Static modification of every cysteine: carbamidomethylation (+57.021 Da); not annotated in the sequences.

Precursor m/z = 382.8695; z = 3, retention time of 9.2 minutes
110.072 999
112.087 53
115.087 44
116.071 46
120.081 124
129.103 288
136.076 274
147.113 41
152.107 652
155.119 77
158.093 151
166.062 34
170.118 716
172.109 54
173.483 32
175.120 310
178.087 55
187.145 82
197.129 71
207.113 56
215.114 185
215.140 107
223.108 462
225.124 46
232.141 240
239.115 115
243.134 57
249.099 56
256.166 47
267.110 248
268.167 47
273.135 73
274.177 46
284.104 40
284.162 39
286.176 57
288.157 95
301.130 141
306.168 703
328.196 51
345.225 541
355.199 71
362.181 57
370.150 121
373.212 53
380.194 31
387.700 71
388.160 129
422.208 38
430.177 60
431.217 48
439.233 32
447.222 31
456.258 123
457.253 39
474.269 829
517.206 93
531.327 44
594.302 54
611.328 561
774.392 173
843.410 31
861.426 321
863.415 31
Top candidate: AK[+86.0368]SYHEIGR (strong, 90%)
Modifications: hydroxyisobutyrylation on K2 | Molecular formula: C50H79N15O16 | Mass error: +3.3 ppm | Bond coverage: 7 of 8 | Protein match: Electrogenic sodium bicarbonate cotransporter 1 (Slc4a4, O88343) | Species: Mus musculus
Annotated peaks: Imm-H 110.072, y4 474.269, y5++ 306.168, y5 611.328, y3 345.225, y7 861.426, y1 175.120, Imm-Y 136.076, HE internal 267.110, y2 232.141, y2-NH3 215.114, y6 774.392, y1-NH3 158.093, YH internal 301.130, SYH internal 388.160, y4-H2O 456.258, SYH-H2O internal 370.150, HE-CO internal 239.115, EI-CO internal 215.140, SYHE internal 517.206, YH-CO internal 273.135, y6++ 387.700, b3-H2O 355.199, YHE internal 430.177, EI internal 243.134, HEI-H2O internal 362.181, b2 286.176, HE-H2O internal 249.099, y5-NH3 594.302, Imm-R-NH3 112.087, b3 373.212, y3-NH3 328.196, y7++ 431.217, b2-H2O 268.167, EI-H2O internal 225.124, y7-H2O++ 422.208, HEI internal 380.194, y7-H2O 843.410

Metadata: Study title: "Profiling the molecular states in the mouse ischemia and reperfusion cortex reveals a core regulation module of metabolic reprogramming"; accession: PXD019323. Sample: Mus musculus. Proteins were digested with trypsin. Fragmentation by HCD; spectra measured on Q Exactive Plus.